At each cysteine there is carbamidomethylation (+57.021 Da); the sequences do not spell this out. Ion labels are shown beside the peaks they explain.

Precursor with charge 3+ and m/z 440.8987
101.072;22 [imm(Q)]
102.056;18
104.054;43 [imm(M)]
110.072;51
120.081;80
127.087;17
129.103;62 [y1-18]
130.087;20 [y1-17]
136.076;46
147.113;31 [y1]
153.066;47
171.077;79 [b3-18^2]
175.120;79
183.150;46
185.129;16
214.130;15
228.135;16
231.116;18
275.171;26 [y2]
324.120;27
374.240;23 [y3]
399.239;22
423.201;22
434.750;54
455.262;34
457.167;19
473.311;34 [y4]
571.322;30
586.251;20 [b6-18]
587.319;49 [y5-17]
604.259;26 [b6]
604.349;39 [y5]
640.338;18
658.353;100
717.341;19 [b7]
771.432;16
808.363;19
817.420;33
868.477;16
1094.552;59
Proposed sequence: KDDGSTIMVVQK, 99%
PTMs: none | Formula: C55H97N15O20S | Monoisotopic mass: 1319.6755 Da | Error: -0.9 ppm | Share of listed intensity explained: 35% | Bonds covered: 6 of 11 | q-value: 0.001 | Measured neutral mass: 1319.674 Da | Residues whose order the peaks leave open: K1-T6

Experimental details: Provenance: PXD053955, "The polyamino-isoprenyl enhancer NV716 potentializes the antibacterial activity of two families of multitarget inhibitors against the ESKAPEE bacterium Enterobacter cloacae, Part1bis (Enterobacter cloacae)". Species of origin: Enterobacter cloacae. The sample: strain: ATCC 23355; material: cell lysate; extract: streptavidin enrichment of click-labelled proteins. Digestion of the proteins employed trypsin. Analysis was carried out on Q Exactive Plus. Note that fragments of known charge are reported as if singly charged.